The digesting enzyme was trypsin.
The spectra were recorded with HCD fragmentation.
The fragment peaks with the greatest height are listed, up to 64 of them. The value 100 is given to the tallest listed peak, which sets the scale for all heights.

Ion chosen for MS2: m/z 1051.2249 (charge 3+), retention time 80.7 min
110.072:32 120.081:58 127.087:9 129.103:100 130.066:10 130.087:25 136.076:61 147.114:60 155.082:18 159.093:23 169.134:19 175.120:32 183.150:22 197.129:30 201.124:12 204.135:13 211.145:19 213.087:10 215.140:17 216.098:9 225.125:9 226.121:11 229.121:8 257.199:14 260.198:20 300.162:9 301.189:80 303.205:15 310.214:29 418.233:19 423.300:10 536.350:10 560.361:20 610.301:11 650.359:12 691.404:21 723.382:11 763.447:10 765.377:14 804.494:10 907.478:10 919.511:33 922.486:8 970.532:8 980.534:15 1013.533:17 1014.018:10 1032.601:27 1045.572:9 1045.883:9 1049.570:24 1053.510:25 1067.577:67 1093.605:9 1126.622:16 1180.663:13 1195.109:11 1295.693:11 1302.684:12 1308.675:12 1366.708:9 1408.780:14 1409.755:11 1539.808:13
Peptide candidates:
- KKYETLSYLPDLSQEQLLSEVEYLLK plus a sodium ion in place of a proton (+21.982 Da), site not determined: 40%
Peak annotations: 129.103 is b2++ | 130.087 is y1-NH3 | 136.076 is immonium Y | 147.114 is y1 | 257.199 is b2 | 260.198 is y2 | 536.350 is y4 | 650.359 is b5 | 763.447 is b6 | 907.478 is y15++ | 980.534 is y8 | 1013.533 is b8 | 1093.605 is y9 | 1126.622 is b9 | 1195.109 is y20++ | 1308.675 is b22++ | 1366.708 is y23++